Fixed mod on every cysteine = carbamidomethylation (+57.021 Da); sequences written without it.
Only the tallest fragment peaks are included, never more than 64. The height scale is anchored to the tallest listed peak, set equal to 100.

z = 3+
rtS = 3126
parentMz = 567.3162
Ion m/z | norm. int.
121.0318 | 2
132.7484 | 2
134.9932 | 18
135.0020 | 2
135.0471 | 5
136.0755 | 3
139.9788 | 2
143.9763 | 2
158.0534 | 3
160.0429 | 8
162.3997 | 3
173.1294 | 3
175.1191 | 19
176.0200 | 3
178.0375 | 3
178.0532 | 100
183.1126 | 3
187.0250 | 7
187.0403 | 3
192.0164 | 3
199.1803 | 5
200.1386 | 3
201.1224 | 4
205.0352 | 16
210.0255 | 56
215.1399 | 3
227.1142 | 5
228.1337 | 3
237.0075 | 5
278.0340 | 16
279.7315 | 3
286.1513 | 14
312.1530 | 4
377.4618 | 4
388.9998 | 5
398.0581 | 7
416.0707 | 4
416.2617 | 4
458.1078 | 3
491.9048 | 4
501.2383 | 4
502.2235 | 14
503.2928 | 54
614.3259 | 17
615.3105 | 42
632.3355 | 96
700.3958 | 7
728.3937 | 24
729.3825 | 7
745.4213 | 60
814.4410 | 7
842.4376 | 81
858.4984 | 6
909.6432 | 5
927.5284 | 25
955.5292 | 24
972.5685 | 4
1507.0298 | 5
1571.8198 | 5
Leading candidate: SREELLNLLESLQR, 99%
Molecular formula: C72H126N22O25
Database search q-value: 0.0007
Protein match: Heme-binding protein 2 (hebp2, A0A1S3S9X7)
Location: 143-156
Protein's organism: Salmo salar
Residues whose order the peaks leave open: S1-E4, L12-Q13
Marked peaks: [(175.12, "y1 +R"), (416.26, "y3 +LQ"), (503.29, "y4 +S"), (632.34, "y5 +E"), (745.42, "y6 +L"), (858.50, "y7 +L"), (502.22, "b4"), (615.31, "b5 +L"), (728.39, "b6 +L"), (842.44, "b7 +N"), (955.53, "b8 +L"), (286.15, "y2-NH3"), (614.33, "y5-H2O"), (227.11, "b2-NH3"), (700.40, "a6"), (814.44, "a7"), (927.53, "a8"), (173.13, "int(SL-CO)"), (183.11, "int(SL-H2O)"), (200.14, "int(LN-CO)"), (201.12, "int(SL)"), (228.13, "int(LN)")]

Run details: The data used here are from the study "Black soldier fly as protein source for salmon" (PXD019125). Sampled organism(s): Salmo salar. Proteins were subjected to digestion with trypsin. Acquisition: HCD on Q Exactive.